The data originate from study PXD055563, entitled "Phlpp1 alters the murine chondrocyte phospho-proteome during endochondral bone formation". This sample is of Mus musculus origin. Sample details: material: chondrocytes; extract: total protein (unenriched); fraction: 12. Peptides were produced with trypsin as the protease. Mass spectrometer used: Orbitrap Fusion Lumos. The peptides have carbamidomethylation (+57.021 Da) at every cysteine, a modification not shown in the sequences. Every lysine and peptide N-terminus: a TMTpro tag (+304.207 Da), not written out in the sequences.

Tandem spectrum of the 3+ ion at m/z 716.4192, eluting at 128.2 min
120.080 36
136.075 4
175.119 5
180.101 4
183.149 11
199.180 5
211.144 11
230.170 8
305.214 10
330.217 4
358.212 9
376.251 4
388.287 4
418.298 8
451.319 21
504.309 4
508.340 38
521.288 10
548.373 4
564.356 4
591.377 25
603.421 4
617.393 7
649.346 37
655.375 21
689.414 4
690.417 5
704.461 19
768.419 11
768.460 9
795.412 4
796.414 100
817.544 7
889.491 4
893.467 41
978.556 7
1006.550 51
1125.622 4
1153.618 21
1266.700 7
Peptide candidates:
1. TDQFPLFLIIM[Oxidation]GK 99%
Precursor error: +0.0 ppm
Share of listed intensity explained: 85%
Bonds covered: 11 of 12
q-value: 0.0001
Protein: FAS-associated factor 1 (Faf1, P54731)
Protein positions: 444-456
Organism: Mus musculus
Peak annotations: 120.080 is imm(F), 183.149 is internal PL-CO, 211.144 is internal PL, 305.214 is whole tag, 358.212 is internal FPL, 451.319 is y1, 508.340 is y2, 521.288 is b2, 591.377 is y3-CH4SO, 649.346 is b3, 655.375 is y3, 704.461 is y4-CH4SO, 768.419 is a4, 768.460 is y4, 796.414 is b4, 817.544 is y5-CH4SO, 893.467 is b5, 978.556 is a6, 1006.550 is b6, 1125.622 is a7, 1153.618 is b7, 1266.700 is b8